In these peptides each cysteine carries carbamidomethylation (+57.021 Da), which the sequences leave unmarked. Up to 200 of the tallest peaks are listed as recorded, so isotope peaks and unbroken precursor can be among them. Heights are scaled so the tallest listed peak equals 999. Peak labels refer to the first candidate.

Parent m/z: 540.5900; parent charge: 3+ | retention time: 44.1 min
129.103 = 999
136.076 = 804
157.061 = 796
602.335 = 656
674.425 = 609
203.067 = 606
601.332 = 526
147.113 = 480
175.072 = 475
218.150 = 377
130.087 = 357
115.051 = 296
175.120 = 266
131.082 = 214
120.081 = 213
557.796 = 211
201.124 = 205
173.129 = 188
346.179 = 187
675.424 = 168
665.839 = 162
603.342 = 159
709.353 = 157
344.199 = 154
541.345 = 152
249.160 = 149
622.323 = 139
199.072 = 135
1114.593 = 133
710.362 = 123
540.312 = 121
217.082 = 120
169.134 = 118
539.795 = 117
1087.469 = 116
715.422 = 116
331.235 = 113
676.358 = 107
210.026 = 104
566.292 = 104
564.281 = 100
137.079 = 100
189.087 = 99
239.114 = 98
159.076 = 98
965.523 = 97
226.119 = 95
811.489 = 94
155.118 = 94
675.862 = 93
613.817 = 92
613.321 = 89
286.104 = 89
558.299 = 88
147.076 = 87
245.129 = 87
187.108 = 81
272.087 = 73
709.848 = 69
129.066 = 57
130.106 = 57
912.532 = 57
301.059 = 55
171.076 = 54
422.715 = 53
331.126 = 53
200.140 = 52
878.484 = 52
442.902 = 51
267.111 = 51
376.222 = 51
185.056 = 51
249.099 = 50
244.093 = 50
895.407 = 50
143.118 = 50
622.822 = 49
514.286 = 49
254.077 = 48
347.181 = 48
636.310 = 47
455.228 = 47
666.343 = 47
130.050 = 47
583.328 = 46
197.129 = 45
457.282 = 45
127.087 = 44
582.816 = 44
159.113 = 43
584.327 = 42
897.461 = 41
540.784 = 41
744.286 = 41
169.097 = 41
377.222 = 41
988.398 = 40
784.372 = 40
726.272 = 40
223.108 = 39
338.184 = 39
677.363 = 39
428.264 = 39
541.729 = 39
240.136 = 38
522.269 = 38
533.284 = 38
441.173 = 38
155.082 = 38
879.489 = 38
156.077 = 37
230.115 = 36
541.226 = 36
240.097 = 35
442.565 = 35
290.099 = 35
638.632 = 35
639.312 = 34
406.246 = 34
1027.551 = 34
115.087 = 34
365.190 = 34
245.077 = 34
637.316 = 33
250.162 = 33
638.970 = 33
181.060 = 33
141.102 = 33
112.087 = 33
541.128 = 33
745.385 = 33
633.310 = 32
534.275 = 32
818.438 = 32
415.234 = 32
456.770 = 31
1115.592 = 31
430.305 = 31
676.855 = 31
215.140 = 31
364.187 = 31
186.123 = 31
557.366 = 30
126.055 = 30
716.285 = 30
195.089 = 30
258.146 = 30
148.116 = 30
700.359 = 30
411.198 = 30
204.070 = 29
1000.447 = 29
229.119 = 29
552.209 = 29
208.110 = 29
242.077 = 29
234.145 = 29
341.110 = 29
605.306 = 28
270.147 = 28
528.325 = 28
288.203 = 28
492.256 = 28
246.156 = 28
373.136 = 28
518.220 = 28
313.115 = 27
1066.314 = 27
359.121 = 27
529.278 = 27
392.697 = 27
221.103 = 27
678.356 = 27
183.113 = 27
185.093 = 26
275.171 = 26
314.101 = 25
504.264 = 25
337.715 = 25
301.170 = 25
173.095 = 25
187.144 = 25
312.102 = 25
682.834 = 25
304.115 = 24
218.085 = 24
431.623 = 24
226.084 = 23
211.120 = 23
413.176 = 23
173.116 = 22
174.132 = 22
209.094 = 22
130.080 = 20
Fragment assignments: y(1) +K 147.113, y(2) +A 218.150, y(3) +I 331.235, y(4) +V 430.305, y(6) +PF 674.425, y(6)++ 337.715, y(7) +H 811.489, y(7)++ 406.246, y(8) +T 912.532, y(8)++ 456.770, y(9) +D 1027.551, y(9)++ 514.286, y(10) +S 1114.593, y(10)++ 557.796, y(11)++ +E 622.323, y(12)++ +S 665.839, y(13)++ +S 709.353, b(2) +SD 203.067, b(3) +S 290.099, y(1)-H2O 129.103, y(1)-NH3 130.087, y(2)-H2O 200.140, y(2)-NH3 201.124, y(11)-H2O++ 613.321, b(2)-H2O 185.056, b(3)-H2O 272.087, b(4)-H2O 359.121, a(2) 175.072, SSE-H2O internal 286.104, SSE internal 304.115, PFV internal 344.199, SDTH internal 441.173, PFVI internal 457.282, imm. F 120.081, y(1) isotope 148.116, b(2) isotope 204.070, y(10)++ isotope 558.299, y(11)-H2O++ isotope 613.817, y(11)++ isotope 622.822, y(12)++ isotope 666.343, y(6) isotope 675.424, y(10) isotope 1115.592
Suggested sequence: SDSSESDTHPFVIAK
Estimated confidence: confident
Chemical formula: C69H106N18O27
Calculated mass: 1618.7475 Da
Protein match: Versican core protein (VCAN, P13611)
Residues: 1444-1458

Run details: Derived from Homo sapiens. Experimental condition: material: saphenous vein tissue; clinical group: varicose vein; extract: 4 M guanidine hydrochloride extract. The fragmentation method was HCD.